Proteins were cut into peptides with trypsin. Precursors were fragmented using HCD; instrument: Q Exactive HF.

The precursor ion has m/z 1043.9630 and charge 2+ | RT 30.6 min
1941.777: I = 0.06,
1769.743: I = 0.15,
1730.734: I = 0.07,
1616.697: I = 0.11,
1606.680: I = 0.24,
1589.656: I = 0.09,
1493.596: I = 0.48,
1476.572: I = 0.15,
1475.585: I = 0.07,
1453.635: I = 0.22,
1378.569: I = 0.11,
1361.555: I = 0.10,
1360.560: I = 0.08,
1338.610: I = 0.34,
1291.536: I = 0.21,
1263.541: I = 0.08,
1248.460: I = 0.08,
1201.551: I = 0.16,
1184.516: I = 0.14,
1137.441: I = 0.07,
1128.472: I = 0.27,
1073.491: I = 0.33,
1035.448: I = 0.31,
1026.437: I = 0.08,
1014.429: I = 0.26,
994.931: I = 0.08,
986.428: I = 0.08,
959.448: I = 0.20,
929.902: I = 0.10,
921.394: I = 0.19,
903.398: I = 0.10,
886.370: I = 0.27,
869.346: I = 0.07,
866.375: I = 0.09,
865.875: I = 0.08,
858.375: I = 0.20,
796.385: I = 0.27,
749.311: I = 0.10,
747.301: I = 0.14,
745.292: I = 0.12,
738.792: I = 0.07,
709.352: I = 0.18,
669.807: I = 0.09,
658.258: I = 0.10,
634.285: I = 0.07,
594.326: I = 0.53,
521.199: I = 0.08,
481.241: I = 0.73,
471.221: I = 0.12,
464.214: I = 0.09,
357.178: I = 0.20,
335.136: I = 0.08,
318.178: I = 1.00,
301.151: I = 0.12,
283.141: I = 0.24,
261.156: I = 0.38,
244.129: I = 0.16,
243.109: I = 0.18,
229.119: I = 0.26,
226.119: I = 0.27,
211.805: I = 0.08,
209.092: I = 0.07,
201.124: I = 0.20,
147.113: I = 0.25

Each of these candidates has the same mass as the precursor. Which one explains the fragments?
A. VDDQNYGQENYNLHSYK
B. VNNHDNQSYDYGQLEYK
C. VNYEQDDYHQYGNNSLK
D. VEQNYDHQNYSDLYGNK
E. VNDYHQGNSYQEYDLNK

Selected: D, VEQNYDHQNYSDLYGNK.

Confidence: 0.99
Annotated peaks: 147.113 y(1), 201.124 a(2), 229.119 b(2), 243.109 int QN, 244.129 y(2)-NH3, 261.156 y(2), 301.151 y(3)-NH3, 318.178 y(3), 335.136 int YGN, 357.178 b(3), 464.214 y(4)-NH3, 471.221 b(4), 481.241 y(4), 521.199 int QNYD, 594.326 y(5), 634.285 b(5), 669.807 y(11)^2, 709.352 y(6), 738.792 b(12)-NH3^2, 747.301 b(12)^2, 749.311 b(6), 796.385 y(7), 858.375 a(7), 865.875 y(14)^2, 866.375 y(14)^2+i, 869.346 b(7)-NH3, 886.370 b(7), 921.394 y(15)-NH3^2, 929.902 y(15)^2, 959.448 y(8), 986.428 a(8), 1014.429 b(8), 1035.448 precursor-NH3^2, 1073.491 y(9), 1128.472 b(9), 1184.516 y(10)-NH3, 1201.551 y(10), 1263.541 a(10), 1291.536 b(10), 1338.610 y(11), 1360.560 b(11)-H2O, 1361.555 b(11)-H2O+i, 1378.569 b(11), 1453.635 y(12), 1475.585 b(12)-H2O, 1476.572 b(12)-NH3, 1493.596 b(12), 1589.656 b(13)-NH3, 1606.680 b(13), 1616.697 y(13), 1730.734 y(14), 1769.743 b(14)